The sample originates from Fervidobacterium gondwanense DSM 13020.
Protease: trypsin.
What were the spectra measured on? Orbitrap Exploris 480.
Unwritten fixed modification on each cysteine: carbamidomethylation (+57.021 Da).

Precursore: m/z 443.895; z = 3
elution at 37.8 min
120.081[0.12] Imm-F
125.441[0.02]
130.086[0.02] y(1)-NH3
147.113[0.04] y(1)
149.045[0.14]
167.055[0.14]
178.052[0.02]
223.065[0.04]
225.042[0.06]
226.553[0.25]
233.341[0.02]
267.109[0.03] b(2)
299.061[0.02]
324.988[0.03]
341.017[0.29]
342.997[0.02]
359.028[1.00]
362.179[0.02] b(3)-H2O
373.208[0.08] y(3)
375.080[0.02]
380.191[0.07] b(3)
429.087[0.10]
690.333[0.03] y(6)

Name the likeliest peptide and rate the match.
{"EHIIFTTDPEK": "99%"}

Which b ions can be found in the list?
b2 and b3.

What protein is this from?
Glucose-6-phosphate isomerase (pgi, A0A1M7T726), residues 165 to 175.